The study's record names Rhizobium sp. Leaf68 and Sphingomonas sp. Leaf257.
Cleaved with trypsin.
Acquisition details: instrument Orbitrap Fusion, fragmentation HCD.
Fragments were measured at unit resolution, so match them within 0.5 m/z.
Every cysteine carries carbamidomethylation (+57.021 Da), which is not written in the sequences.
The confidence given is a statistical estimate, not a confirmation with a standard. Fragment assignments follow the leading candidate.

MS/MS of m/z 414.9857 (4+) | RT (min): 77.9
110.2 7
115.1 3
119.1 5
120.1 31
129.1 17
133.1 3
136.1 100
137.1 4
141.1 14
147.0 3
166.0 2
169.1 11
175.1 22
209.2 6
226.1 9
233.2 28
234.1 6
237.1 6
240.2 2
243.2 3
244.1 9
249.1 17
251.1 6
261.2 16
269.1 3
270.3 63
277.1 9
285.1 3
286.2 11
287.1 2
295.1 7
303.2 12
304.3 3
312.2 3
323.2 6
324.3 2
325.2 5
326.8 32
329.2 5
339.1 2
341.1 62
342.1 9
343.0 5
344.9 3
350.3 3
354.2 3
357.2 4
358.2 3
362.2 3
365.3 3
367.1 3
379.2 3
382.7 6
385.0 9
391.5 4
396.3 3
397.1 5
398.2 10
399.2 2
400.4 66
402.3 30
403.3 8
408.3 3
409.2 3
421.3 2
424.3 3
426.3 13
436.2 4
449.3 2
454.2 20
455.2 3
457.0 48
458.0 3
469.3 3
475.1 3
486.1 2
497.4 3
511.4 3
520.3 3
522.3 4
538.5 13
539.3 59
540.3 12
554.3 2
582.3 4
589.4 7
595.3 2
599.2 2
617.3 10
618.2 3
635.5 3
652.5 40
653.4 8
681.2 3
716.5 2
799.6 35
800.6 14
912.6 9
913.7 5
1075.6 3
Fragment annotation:
120.1 imm(F)
129.1 b2
136.1 imm(Y)
175.1 y1
226.1 b3
270.3 y4++
286.2 y2-NH3
303.2 y2
326.8 y5++
354.2 b5
400.4 y6++
402.3 y3
403.3 y3 M+1
457.0 y7++
469.3 b6
538.5 y8++
539.3 y4
540.3 y4 M+1
582.3 b7
635.5 y5-NH3
652.5 y5
653.4 y5 M+1
716.5 y12++
799.6 y6
912.6 y7
913.7 y7 M+1
1075.6 y8
Proposed peptide: GAPAGDLYIFLHVKR
ID confidence: 99%
Error: -0.6 ppm | Intensity explained: 59% | Bonds covered: 12 of 14